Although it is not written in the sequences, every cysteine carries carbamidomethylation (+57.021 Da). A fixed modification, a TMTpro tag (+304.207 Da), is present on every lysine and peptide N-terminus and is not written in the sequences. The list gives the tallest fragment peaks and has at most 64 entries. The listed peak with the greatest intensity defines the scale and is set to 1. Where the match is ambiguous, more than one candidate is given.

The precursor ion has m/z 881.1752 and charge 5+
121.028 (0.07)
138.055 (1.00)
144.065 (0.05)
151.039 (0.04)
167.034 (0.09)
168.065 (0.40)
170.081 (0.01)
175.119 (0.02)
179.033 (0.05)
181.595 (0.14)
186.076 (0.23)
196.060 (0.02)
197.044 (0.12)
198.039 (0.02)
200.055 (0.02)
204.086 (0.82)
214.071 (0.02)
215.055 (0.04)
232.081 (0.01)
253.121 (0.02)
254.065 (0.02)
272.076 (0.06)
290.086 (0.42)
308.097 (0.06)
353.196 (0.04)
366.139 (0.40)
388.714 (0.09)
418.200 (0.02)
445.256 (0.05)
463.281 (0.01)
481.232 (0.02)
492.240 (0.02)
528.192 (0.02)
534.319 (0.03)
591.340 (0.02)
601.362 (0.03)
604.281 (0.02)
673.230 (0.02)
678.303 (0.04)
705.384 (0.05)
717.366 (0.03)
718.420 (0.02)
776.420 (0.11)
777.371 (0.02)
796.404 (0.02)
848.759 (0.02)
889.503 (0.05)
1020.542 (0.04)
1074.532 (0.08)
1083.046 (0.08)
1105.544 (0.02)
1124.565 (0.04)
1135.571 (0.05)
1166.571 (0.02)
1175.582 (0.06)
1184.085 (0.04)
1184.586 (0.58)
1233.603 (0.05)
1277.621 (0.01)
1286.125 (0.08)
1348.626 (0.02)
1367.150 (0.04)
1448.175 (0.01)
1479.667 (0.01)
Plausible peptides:
  GTAGNALMDGASQLVGEN[Glycan:HexNAc4Hex5NeuGc2]R - good
Elemental formula: C166[13C]7H286N32[15N]2O95S
Theoretical neutral mass: 4400.8490 Da
Precursor error: -2.1 ppm
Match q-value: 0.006
From protein: Fibrinogen beta chain (Fgb, Q8K0E8)
Residues: 367-385
Protein's organism: Mus musculus
Fragment annotation:
ion	m/z
y1+	175.119
y3+	418.200
b2+	463.281
b3+	534.319
b4+	591.340
b5+	705.384
b6+	776.420
b7+	889.503
b8+	1020.542
b9+	1135.571
ox HexNAc fragment	138.055
ox HexNAc fragment	144.065
ox HexNAc-2H2O	168.065
ox HexNAc-H2O	186.076
ox HexNAc	204.086
ox NeuGc-H2O	290.086
ox NeuGc	308.097
ox HexHexNAc	366.139
ox Hex2HexNAc	528.192
Y0++	1083.046
Y1++	1184.586
Y2++	1286.125
Y3++	1367.150
Y4++	1448.175

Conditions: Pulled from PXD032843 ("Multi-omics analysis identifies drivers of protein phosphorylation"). Organism(s): Mus musculus. Recorded for this sample: strain: Collaborative Cross strains (mixed in multiplex); material: heart; treatment: fasted 6 hours; extract: Fe-NTA phosphopeptide enrichment; multiplexed samples: male and female mice of 58 Collaborative Cross strains plus pooled reference. enzyme=trypsin. For these spectra the fragmentation method was HCD.